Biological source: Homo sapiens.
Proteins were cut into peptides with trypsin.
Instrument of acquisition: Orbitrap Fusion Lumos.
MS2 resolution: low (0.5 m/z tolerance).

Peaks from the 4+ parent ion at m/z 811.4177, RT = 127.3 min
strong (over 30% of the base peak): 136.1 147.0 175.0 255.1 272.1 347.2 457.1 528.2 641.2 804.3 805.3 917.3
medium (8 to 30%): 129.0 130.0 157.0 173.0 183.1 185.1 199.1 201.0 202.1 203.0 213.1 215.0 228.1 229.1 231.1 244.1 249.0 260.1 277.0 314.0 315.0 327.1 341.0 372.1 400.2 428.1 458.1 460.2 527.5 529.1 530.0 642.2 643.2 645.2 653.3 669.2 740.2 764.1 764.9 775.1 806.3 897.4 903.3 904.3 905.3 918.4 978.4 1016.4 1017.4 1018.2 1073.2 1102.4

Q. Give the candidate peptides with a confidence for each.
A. {"KNEPLASYLGYTVNSATASSGDVLYIAGQPR": "99%"}

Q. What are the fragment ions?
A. 136.1 [imm(Y)] | 157.0 [y1-H2O] | 175.0 [y1] | 215.0 [a2] | 229.1 [y4^2+] | 255.1 [y2-NH3] | 272.1 [y2] | 327.1 [b6^2+] | 372.1 [b3] | 400.2 [y3] | 457.1 [y4] | 458.1 [y4 13C] | 528.2 [y5] | 529.1 [y5 13C] | 641.2 [y6] | 642.2 [y6 13C] | 653.3 [b6] | 669.2 [b12^2+] | 740.2 [b7] | 804.3 [y7] | 903.3 [b8] | 904.3 [y18^2+] | 917.3 [y8] | 918.4 [y8 13C] | 1016.4 [b9 or y9]

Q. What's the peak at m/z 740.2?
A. Peak at m/z 740.2, assigned b7: the first 7 residues (KNEPLAS), charge 1+.

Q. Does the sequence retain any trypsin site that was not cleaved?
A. Number missed: 1, directly after K1.

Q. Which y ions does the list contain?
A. y1, y2, y3, y4, y5, y6, y7, y8 and y18.